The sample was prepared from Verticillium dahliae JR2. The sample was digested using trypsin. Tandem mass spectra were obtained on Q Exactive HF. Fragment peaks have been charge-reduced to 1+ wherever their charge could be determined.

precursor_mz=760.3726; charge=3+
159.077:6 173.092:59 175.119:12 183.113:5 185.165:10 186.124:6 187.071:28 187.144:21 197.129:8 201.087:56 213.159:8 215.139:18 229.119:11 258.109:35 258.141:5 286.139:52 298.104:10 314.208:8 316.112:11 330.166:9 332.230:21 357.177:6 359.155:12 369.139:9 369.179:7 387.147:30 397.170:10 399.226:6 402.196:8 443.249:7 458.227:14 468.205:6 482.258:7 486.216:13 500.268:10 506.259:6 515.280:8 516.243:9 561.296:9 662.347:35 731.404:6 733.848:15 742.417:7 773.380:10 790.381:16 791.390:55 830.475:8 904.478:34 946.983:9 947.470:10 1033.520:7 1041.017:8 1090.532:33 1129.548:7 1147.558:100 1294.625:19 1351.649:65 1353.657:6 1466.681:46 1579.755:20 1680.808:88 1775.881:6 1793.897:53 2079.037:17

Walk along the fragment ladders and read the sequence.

For precursor m/z 760.3726 and charge 3+: neutral mass 2278.096 Da.

y ladder, starting at 19.018 for water plus a proton, read from the C-terminus:
y 332.230: +313.212 = a gap (residues unknown)
y 561.296: +229.066 = a gap consistent with D + N
y 662.347: +101.051 = T
y 791.390: +129.043 = E
y 904.478: +113.088 = L/I
y 1033.520: +129.042 = E
y 1090.532: +57.012 = G
y 1147.558: +57.026 = G
y 1294.625: +147.067 = F
y 1351.649: +57.024 = G
y 1466.681: +115.032 = D
y 1579.755: +113.074 = L/I
y 1680.808: +101.053 = T
y 1793.897: +113.089 = L/I
y 2079.037: +285.140 = a gap consistent with E + R, or V + W
Between the last y ion and the whole peptide (MH+): 200.07 = a gap consistent with A + E

From a start of one proton (1.007), the b ions read from the N-terminal end:
b2 201.087: +200.080 = a gap consistent with A + E
b3 258.109: +57.022 = G
b4 387.147: +129.038 = E
b5 486.216: +99.069 = V

Putting the steps together: (200.080 Da)GEVLTLDGFGGELET(229.066 Da)(313.212 Da). This is not a full sequence. Mass does not tell L from I, so L stands for either.

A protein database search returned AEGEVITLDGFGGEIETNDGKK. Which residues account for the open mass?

Gap 200.080 -> AE (200.080)
Gap 229.066 -> ND (229.070)
Gap 313.212 -> GKK (313.211)
Its calculated mass is 2278.096 Da, and the precursor gives 2278.096.

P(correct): 99%
Fragment matches: 159.077 (internal EG-CO), 173.092 (a2), 185.165 (internal VI-CO), 186.124 (internal GK), 187.071 (internal EG), 187.144 (internal IT-CO), 197.129 (internal IT-H2O), 201.087 (b2), 213.159 (internal VI), 215.139 (internal IT), 229.119 (internal EV), 258.109 (b3), 286.139 (internal GEV), 298.104 (internal EGE-H2O), 314.208 (internal VIT), 316.112 (internal EGE), 330.166 (internal TLD), 332.230 (y3), 357.177 (internal GGEI), 359.155 (a4), 369.139 (b4-H2O), 387.147 (b4), 399.226 (internal GEVI), 443.249 (internal EVIT), 458.227 (a5), 468.205 (b5-H2O), 486.216 (b5), 561.296 (y5), 662.347 (y6), 733.848 (y14++), 773.380 (y7-H2O), 790.381 (y15++), 791.390 (y7), 904.478 (y8), 946.983 (y18++), 1033.520 (y9), 1090.532 (y10), 1129.548 (y11-H2O), 1147.558 (y11), 1294.625 (y12), 1351.649 (y13), 1466.681 (y14), 1579.755 (y15), 1680.808 (y16), 1775.881 (y17-H2O), 1793.897 (y17), 2079.037 (y20)